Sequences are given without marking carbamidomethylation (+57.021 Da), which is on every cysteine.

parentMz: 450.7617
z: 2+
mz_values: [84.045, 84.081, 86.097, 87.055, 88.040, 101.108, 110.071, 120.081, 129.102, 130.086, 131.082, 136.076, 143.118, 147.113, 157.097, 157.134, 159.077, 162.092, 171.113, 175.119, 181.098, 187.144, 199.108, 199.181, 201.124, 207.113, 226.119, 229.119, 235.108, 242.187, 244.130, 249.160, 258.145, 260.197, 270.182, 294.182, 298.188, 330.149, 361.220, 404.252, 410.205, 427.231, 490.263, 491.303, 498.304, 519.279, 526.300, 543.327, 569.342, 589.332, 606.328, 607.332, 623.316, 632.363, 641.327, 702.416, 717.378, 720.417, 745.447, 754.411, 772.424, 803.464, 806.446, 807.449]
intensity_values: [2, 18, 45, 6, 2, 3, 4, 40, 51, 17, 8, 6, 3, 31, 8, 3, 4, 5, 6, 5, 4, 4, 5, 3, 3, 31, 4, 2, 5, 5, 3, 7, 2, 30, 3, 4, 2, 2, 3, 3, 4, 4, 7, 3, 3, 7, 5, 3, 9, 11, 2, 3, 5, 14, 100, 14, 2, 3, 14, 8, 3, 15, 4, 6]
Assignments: 641.327 (b5); 129.102 (y1-H2O); 86.097 (imm. L/I); 147.113 (y1); 260.197 (y2); 84.081 (imm. K-NH3); 130.086 (y1-NH3); 754.411 (b6); 526.300 (b4); 242.187 (y2-H2O); 623.316 (b5-H2O); 201.124 (internal-N(+0.98)I-CO); 498.304 (a4); 101.108 (imm. K); 88.040 (imm. D); 229.119 (internal-N(+0.98)I); 298.188 (b2)
Top candidate: (+42.01)-RVN(+0.98)IDLK [almost certain]
Modifications: acetylation on the N-terminus and deamidation on N3
Theoretical neutral mass: 899.5076 Da
Backbone bonds with an ion: 4 of 6
Observed mass: 899.509 Da
Stretches of unproven order: R1-V2, N3-I4

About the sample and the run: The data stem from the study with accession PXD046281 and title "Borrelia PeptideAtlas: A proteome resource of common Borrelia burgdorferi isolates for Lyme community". Taxonomy: Borreliella burgdorferi. Sample details: run type: fraction series; strain: B31-5A4; extract: total proteome, high pH reversed-phase fractionation; fraction: fraction 9.